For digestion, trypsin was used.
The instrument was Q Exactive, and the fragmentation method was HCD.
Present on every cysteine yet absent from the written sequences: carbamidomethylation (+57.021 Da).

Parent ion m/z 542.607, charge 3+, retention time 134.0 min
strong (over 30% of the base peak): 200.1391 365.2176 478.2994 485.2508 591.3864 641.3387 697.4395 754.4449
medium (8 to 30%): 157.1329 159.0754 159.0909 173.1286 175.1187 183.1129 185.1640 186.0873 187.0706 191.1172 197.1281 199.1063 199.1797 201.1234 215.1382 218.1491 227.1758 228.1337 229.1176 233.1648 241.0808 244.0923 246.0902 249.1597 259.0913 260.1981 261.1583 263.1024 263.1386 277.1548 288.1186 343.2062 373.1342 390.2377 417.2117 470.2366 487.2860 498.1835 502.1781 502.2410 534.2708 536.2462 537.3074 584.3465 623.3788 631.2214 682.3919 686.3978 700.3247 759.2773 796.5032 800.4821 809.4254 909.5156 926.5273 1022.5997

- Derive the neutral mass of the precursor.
  The neutral mass is 1624.799 Da, from (m/z − 1.00728) × 3.

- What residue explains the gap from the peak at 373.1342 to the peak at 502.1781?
  That is a gap of 129.0439, so it matches glutamate (E) (residue mass 129.0426).

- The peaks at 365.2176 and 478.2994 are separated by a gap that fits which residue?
  The separation is 113.0818, consistent with leucine or isoleucine (L/I) at residue mass 113.0841.

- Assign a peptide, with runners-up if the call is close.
  NEEEEQLYILFAK (confidence 99%)

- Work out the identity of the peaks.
  183.11 y3²⁺, 200.14 y2-H2O, 201.12 y2-NH3, 218.15 y2, 244.09 b2, 365.22 y3, 373.13 b3, 390.24 int LYI, 478.30 y4, 502.18 b4, 537.31 int YILF, 591.39 y5, 631.22 b5, 754.44 y6, 759.28 b6

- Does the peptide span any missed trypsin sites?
  No missed cleavages.

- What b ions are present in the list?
  b2, b3, b4, b5 and b6.

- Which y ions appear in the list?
  y2, y3, y4, y5 and y6.

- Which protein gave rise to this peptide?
  Probable branched-chain-amino-acid aminotransferase (ilvE, O67733), residues 46 to 58.